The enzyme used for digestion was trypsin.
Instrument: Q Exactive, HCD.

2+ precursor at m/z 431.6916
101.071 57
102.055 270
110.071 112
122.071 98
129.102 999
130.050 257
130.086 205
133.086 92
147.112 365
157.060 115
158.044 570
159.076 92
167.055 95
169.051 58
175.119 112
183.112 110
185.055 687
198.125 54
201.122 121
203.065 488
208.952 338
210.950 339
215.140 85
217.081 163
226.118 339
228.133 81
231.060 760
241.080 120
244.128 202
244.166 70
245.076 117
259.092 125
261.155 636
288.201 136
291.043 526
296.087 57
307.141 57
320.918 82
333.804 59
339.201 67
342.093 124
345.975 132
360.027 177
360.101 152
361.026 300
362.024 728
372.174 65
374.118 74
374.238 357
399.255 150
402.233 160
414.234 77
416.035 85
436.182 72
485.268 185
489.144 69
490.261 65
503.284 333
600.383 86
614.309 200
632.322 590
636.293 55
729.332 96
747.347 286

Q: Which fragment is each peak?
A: 147.112: y1 +K, 261.155: y2 +N, 374.238: y3 +L, 503.284: y4 +E, 245.076: b2 +ED, 360.101: b3 +D, 489.144: b4 +E, 129.102: y1-H2O, 130.086: y1-NH3, 244.128: y2-NH3, 485.268: y4-H2O, 342.093: b3-H2O, 102.055: a1, 217.081: a2

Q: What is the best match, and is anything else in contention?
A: EDDELNK - confident